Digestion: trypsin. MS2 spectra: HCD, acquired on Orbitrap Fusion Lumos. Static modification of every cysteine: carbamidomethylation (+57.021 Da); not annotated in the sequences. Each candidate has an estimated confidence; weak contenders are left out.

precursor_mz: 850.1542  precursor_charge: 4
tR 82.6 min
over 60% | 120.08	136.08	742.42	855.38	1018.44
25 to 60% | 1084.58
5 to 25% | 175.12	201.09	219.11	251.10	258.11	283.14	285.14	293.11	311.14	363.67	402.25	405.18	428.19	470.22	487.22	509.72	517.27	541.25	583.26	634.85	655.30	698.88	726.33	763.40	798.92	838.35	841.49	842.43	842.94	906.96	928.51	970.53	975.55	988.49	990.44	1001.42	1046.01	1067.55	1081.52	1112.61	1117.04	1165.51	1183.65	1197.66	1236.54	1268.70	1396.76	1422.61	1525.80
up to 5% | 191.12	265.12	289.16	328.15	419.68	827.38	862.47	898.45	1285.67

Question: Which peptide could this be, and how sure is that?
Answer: HFANANAEYFAADYESAEQALNEVPKDLNR, 99%

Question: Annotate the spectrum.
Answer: 175.12 is y1 +R | 289.16 is y2 +N | 402.25 is y3 +L | 517.27 is y4 +D | 742.42 is y6 +PK | 841.49 is y7 +V | 970.53 is y8 +E | 1084.58 is y9 +N | 1197.66 is y10 +L | 1268.70 is y11 +A | 634.85 is y11++ | 1396.76 is y12 +Q | 698.88 is y12++ | 1525.80 is y13 +E | 763.40 is y13++ | 798.92 is y14++ +A | 906.96 is y16++ +ES | 988.49 is y17++ +Y | 1046.01 is y18++ +D | 1081.52 is y19++ +A | 1117.04 is y20++ +A | 285.14 is b2 +HF | 470.22 is b4 +AN | 541.25 is b5 +A | 655.30 is b6 +N | 328.15 is b6++ | 726.33 is b7 +A | 363.67 is b7++ | 855.38 is b8 +E | 428.19 is b8++ | 1018.44 is b9 +Y | 509.72 is b9++ | 1165.51 is b10 +F | 583.26 is b10++ | 1236.54 is b11 +A | 1422.61 is b13 +AD | 1001.42 is b18++ | 1067.55 is y9-NH3 | 898.45 is y16-NH3++ | 838.35 is b8-NH3 | 419.68 is b8-NH3++ | 827.38 is a8 | 990.44 is a9 | 191.12 is int FA-CO | 201.09 is int AE | 219.11 is int FA | 258.11 is int EQ | 265.12 is int EY-CO | 283.14 is int YF-CO | 293.11 is int EY | 311.14 is int YF | 405.18 is int FAAD | 120.08 is F immonium | 136.08 is Y immonium